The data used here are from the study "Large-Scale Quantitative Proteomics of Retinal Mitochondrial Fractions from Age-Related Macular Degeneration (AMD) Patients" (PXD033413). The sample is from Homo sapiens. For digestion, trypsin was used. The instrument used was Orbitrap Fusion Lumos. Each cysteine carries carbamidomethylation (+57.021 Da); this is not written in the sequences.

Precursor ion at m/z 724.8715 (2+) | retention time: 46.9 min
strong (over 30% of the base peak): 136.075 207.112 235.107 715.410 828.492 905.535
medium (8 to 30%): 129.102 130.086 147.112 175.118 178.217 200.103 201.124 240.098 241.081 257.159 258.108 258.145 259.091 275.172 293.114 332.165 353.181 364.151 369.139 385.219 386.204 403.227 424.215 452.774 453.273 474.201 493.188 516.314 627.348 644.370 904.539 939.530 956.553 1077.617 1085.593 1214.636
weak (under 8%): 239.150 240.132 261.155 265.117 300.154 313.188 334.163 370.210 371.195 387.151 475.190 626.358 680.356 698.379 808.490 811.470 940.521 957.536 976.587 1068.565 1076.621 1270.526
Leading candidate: AYEEQLAQLQQK
Est. probability: 0.99
Elemental formula: C63H101N17O22; Precursor mass error: -1.6 ppm; Share of listed intensity explained: 74%; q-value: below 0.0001; Protein match: Golgin subfamily A member 4 (GOLGA4, Q13439); Position in protein: 816-827; Species: Homo sapiens; Measured neutral mass: 1447.728 Da; Order taken from the database: A1-Y2
Peaks accounted for:
129.10  y1-H2O
130.09  y1-NH3
136.08  imm. Y
147.11  y1
200.10  int(AQ)
207.11  a2
235.11  b2
240.10  int(EQ-H2O)
241.08  int(EE-H2O)
257.16  y2-H2O
258.11  int(EQ)
258.15  y2-NH3
259.09  int(EE)
265.12  int(YE-CO)
275.17  y2
293.11  int(YE)
313.19  int(QLA)
364.15  b3
369.14  int(EEQ-H2O)
370.21  int(QLQ)
385.22  y3-H2O
386.20  y3-NH3
387.15  int(EEQ)
403.23  y3
493.19  b4
516.31  y4
627.35  y5-NH3
644.37  y5
680.36  y11-H2O 2+
698.38  y6-NH3
715.41  y6
811.47  y7-NH3
828.49  y7
939.53  y8-NH3
956.55  y8
1068.57  y9-NH3
1085.59  y9
1214.64  y10
Probable co-eluting peptide: ADLATAPPHVTVVR (2+, m/z 723.90): y1 175.12, b3 300.15, b4 371.20, y8 904.54, y10 1076.62